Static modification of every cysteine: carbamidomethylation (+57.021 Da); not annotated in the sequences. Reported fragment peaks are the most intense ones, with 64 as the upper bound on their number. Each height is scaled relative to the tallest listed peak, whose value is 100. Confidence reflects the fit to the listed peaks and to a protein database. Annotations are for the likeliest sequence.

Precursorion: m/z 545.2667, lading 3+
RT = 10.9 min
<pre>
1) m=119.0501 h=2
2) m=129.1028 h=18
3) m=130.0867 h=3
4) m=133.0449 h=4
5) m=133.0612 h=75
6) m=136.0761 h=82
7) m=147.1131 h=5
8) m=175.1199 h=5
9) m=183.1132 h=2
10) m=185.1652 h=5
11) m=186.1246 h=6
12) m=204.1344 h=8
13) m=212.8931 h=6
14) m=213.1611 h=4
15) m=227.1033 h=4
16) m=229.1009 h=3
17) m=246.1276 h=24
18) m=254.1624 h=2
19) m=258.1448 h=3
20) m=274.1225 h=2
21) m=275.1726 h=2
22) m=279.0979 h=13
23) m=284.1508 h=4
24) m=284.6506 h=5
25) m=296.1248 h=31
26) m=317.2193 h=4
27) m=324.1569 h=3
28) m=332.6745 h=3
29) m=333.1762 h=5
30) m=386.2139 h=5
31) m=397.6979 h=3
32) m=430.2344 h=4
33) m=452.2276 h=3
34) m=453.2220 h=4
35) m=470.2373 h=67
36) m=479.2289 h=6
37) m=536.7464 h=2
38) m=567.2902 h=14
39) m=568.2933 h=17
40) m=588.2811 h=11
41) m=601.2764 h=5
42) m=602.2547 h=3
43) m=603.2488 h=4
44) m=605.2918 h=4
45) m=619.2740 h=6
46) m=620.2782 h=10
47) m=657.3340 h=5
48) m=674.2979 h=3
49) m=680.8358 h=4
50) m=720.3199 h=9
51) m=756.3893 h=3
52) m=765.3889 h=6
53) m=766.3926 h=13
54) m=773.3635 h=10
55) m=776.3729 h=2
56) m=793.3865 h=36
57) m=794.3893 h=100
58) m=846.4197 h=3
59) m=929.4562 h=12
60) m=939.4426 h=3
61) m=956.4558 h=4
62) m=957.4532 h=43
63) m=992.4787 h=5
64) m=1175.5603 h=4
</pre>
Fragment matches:
129.1028 y1-H2O
130.0867 y1-NH3
133.0449 a1
147.1131 y1
246.1276 y4²⁺
258.1448 y2-NH3
274.1225 b2
275.1726 y2
588.2811 y11²⁺
605.2918 y5
680.8358 y13²⁺
720.3199 y6
1175.5603 y11
What it could be:
#1 CIGKPGSTLDNSEQK (prob. 0.90)
Mass error: +0.3 ppm | Intensity explained: 12% | Bond coverage: 7 of 14 | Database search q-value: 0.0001 | Organism: Danio rerio | Order not fixed by the main ion series: C1-I2, G3-K4, P5-L9, S12-E13

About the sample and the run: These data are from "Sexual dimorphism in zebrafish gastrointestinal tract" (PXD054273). Taxonomy: Danio rerio. Sample details: material: gastrointestinal tract. The proteins underwent trypsin digestion. Acquisition: HCD on Q Exactive HF.